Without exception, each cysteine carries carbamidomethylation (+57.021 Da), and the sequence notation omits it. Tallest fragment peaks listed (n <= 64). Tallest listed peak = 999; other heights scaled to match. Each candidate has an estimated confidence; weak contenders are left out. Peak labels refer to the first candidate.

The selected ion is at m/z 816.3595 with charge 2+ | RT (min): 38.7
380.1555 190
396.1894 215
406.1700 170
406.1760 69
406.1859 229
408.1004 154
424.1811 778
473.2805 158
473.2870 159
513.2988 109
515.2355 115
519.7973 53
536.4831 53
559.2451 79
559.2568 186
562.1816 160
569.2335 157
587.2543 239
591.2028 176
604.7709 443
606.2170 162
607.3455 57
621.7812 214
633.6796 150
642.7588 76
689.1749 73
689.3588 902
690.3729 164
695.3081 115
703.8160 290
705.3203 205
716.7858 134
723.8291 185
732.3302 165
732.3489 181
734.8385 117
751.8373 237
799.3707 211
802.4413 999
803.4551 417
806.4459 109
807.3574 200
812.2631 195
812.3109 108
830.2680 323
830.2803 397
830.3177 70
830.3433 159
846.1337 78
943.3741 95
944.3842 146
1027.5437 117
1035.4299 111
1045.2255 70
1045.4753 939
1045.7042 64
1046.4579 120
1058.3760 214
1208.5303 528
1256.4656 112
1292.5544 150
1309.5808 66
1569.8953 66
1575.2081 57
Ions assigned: 802.4413: y7, 1045.4753: y8, 689.3588: y6, 424.1811: b5, 1208.5303: y9, 604.7709: y9 2+, 830.2803: b7, 703.8160: y11 2+, 587.2543: b6, 751.8373: y13-H2O 2+, 396.1894: a5, 1058.3760: b9, 807.3574: prec-H2O 2+, 812.2631: b7-H2O, 723.8291: y12-NH3 2+, 406.1700: b5-H2O, 732.3302: y12 2+, 473.2805: y4, 569.2335: b6-H2O, 1292.5544: y10-NH3, 695.3081: y11-NH3 2+, 1256.4656: b11-NH3, 943.3741: b8, 1309.5808: y10
Plausible peptides:
- [-17.0265]-QGGPTYY[+79.9663]IDTNALR (99%)
Molecular formula: C69H103N18O26P | Share of listed intensity explained: 59% | Bond coverage: 9 of 13 | From protein: Actin-like protein 6A (ACTL6A, O96019) | Organism: Homo sapiens | Neutral mass: 1630.704 Da | Order not fixed by the main ion series: Q1-G2, N11-R14

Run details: Biological source: Homo sapiens. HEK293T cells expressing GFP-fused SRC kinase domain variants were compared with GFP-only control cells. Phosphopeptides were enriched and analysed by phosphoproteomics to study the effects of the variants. Lysate digested with EasyPep Mini kit; phosphopeptides enriched with High-Select TiO2 kit; LC-MS/MS. Sample conditions: strain: HEK293T; material: cell lysate; extract: TiO2 phosphopeptide enrichment. The peptides result from digestion with trypsin.